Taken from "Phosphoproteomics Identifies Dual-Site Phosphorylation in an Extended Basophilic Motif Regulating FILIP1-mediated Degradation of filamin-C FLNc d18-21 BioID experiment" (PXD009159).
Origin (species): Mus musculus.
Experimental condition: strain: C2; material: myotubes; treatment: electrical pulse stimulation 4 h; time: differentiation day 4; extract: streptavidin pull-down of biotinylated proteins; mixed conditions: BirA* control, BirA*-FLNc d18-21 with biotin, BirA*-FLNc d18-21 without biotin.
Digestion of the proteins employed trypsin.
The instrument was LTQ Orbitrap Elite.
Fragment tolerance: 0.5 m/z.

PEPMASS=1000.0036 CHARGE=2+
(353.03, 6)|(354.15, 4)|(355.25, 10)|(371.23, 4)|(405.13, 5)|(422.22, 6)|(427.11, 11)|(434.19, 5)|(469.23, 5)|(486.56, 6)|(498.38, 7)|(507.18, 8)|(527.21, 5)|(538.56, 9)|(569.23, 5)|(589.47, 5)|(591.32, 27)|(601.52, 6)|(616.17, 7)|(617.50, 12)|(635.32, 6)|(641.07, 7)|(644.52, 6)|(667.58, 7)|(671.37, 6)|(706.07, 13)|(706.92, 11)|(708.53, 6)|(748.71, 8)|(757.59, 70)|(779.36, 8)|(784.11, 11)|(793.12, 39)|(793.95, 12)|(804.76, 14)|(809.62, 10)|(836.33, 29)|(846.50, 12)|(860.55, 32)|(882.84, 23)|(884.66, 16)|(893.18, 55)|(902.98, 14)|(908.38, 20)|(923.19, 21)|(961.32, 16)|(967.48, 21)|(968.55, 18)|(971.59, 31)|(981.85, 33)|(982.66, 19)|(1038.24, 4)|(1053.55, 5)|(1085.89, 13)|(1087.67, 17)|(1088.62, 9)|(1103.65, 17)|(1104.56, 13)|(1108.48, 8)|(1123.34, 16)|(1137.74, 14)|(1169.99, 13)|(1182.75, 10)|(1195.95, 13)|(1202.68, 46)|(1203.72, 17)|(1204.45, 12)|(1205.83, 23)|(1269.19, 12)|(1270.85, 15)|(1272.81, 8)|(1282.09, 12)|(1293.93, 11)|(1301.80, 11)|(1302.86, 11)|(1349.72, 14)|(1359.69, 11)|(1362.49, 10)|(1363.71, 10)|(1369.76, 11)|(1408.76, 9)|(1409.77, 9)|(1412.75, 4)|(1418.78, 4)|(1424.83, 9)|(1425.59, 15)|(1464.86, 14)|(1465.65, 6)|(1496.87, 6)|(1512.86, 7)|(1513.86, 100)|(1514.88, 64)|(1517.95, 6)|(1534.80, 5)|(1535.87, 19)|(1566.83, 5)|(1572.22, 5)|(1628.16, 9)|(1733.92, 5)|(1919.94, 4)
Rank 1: VDISAPDVDVQGPDWHLK(+8)
Estimated probability: 99%
Share of listed intensity explained: 40%
Bonds covered: 9 of 17
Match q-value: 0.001
Species: Mus musculus
Precursor neutral mass: 1997.993 Da
Stretches of unproven order: V1-D2, I3-S4, P6-D7, V10-Q11, G12-D14, W15-L17
Annotated peaks:
- 591.32: y4
- 860.55: y7
- 1087.67: y9
- 1202.68: y10
- 1301.80: y11
- 1513.86: y13
- 757.59: y13^2
- 793.12: y14^2
- 893.18: y16^2
- 1408.76: b14
- 923.19: b17^2
- 971.59: y8-NH3
- 1496.87: y13-NH3
- 784.11: y14-H2O^2
- 1088.62: y9 isotope
- 1203.72: y10 isotope
- 1409.77: b14 isotope
- 1514.88: y13 isotope